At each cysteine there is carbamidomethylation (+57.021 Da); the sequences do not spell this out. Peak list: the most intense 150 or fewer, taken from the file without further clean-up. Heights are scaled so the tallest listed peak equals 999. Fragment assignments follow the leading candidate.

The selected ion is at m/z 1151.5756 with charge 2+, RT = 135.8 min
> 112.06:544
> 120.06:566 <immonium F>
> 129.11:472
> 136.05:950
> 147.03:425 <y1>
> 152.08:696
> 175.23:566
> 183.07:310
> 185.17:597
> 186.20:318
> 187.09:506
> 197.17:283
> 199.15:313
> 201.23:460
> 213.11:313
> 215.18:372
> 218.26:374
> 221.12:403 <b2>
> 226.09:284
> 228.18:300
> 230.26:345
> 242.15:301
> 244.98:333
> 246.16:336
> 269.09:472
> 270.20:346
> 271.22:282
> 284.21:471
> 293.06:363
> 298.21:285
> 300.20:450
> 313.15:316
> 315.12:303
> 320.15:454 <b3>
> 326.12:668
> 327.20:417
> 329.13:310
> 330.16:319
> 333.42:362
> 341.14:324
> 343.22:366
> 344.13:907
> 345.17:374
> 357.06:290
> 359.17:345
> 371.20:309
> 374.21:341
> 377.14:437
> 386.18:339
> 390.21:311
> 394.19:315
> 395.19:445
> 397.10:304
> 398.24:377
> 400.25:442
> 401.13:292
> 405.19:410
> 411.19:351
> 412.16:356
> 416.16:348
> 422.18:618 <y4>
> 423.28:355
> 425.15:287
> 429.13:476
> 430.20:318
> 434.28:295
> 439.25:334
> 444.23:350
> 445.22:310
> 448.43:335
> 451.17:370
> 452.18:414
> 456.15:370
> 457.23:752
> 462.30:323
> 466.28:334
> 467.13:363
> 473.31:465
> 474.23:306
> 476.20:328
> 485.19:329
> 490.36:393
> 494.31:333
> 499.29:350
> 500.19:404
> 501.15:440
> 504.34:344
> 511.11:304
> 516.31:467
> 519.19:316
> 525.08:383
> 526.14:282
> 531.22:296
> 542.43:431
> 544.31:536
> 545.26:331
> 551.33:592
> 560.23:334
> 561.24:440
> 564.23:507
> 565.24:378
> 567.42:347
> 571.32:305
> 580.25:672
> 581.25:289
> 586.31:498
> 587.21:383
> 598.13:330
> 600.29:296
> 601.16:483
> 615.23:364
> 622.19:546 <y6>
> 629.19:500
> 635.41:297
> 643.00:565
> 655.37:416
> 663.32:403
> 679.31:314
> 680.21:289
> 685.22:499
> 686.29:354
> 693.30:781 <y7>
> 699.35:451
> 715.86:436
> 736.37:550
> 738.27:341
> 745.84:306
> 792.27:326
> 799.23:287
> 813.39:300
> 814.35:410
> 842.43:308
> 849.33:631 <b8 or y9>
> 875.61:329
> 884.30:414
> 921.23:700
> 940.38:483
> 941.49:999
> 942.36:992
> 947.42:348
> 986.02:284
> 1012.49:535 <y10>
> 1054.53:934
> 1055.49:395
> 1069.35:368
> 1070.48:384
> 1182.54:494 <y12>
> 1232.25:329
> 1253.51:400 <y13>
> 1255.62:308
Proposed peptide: YGVLGVEMEAAGIYGVAAEFGAK
Match confidence: 0.99
Modifications: none
Theoretical neutral mass: 2301.1351 Da
Intensity explained: 9%
Bonds covered: 9 of 22

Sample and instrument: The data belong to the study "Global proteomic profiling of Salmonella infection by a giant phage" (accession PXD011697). Derived from Salmonella phage SPN3US. Experimental condition: material: cells; medium: M9CA medium with glucose. The sample was digested using trypsin. Data acquired on Orbitrap Fusion Lumos. Fragment tolerance: 0.5 m/z.